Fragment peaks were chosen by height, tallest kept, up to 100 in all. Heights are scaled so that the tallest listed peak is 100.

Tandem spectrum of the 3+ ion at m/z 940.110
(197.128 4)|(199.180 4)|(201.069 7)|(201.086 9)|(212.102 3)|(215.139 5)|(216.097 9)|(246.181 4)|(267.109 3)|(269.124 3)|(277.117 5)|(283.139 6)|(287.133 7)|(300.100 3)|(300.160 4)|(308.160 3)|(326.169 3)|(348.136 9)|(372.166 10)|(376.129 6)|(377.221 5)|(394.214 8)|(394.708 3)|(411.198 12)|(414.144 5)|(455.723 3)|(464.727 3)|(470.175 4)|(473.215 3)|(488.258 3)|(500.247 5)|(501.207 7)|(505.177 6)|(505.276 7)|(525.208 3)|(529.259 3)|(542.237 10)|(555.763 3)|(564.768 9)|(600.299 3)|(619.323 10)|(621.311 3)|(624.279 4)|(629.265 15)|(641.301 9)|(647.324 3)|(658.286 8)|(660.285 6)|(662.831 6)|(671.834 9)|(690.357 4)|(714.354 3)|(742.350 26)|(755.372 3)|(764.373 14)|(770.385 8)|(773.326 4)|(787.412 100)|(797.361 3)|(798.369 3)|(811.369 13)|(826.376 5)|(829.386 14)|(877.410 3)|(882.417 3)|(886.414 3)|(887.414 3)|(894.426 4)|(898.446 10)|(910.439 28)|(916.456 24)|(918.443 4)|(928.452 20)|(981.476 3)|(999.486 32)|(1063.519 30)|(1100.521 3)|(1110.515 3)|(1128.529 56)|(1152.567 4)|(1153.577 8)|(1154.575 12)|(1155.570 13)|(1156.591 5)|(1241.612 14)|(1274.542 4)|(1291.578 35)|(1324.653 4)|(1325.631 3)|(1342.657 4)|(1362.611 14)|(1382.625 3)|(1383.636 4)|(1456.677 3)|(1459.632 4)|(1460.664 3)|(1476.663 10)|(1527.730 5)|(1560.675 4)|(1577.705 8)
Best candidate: AYHEQLSVAEITNAC[+125.0477]FEPANQMVK, probability 0.99
Mods: N-ethylmaleimide on C15
Monoisotopic mass: 2817.3102 Da
Share of listed intensity explained: 78%
Bond coverage: 20 of 23
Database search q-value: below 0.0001
What each peak is: 197.128 = internal IT-H2O, 201.086 = internal AE, 215.139 = internal IT, 216.097 = internal TN, 246.181 = y2, 267.109 = internal HE, 269.124 = internal TNA-H2O, 277.117 = internal FE, 283.139 = internal PAN, 287.133 = internal TNA, 300.100 = internal AC[+125.0477], 348.136 = internal C[+125.0477]F-CO, 372.166 = b3, 376.129 = internal C[+125.0477]F, 377.221 = y3, 394.214 = y7 2+, 411.198 = internal PANQ, 414.144 = internal NAC[+125.0477], 455.723 = b8-H2O 2+, 464.727 = b8 2+, 473.215 = a4, 488.258 = y4-NH3, 500.247 = b9 2+, 501.207 = b4, 505.177 = internal C[+125.0477]FE, 505.276 = y4, 542.237 = internal PANQM, 555.763 = b10-H2O 2+, 564.768 = b10 2+, 619.323 = y5, 621.311 = b11 2+, 629.265 = b5, 662.831 = b12-H2O 2+, 671.834 = b12 2+, 690.357 = y6, 714.354 = a6, 742.350 = b6, 755.372 = b14-H2O 2+, 764.373 = b14 2+, 770.385 = y7-NH3, 787.412 = y7, 811.369 = b7-H2O, 829.386 = b7, 898.446 = y8-H2O, 916.456 = y8, 928.452 = b8, 981.476 = b9-H2O, 999.486 = b9, 1063.519 = y9, 1110.515 = b10-H2O, 1128.529 = b10, 1241.612 = b11, 1274.542 = y10-NH3, 1291.578 = y10, 1324.653 = b12-H2O, 1325.631 = b12-NH3, 1342.657 = b12, 1362.611 = y11, 1459.632 = y12-NH3, 1476.663 = y12, 1527.730 = b14, 1560.675 = y13-NH3, 1577.705 = y13

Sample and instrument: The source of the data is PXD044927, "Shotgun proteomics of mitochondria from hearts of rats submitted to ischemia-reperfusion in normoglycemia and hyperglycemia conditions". Material from Rattus norvegicus was analysed. The sample: material: cardiac mitochondria; treatment: ex vivo ischemia-reperfusion; medium: hyperglycemic Krebs-Henseleit buffer. Protease: trypsin. Spectra were acquired on Q Exactive HF.